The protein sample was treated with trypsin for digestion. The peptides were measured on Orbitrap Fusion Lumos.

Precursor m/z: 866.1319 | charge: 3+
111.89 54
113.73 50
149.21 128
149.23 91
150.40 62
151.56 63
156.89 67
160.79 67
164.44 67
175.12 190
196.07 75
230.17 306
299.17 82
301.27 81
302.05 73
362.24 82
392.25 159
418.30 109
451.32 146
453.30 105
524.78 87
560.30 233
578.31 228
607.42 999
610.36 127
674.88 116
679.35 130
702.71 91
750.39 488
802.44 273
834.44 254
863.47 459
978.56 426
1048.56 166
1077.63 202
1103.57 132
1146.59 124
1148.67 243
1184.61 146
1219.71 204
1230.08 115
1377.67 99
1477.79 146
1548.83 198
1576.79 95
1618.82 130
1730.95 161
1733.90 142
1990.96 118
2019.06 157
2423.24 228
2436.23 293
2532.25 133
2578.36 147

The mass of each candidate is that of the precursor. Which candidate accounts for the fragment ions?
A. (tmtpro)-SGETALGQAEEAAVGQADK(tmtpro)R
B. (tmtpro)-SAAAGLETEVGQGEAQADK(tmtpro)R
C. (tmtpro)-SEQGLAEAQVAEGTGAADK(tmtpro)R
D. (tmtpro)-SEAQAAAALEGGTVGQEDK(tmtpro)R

Option: A; peptide: (tmtpro)-SGETALGQAEEAAVGQADK(tmtpro)R.

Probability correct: 0.99
Peak annotations: 175.12 [y1+] | 299.17 [int(LGQ)] | 392.25 [b1+] | 560.30 [b3-H2O+] | 578.31 [b3+] | 607.42 [y2+] | 610.36 [y9++] | 674.88 [y10++] | 679.35 [b4+] | 750.39 [b5+] | 863.47 [b6+] | 978.56 [y6+] | 1048.56 [b8+] | 1077.63 [y7+] | 1148.67 [y8+] | 1219.71 [y9+] | 1377.67 [b11+] | 1477.79 [y11+] | 1548.83 [y12+] | 1618.82 [b14+] | 1733.90 [y14+] | 2019.06 [y17+]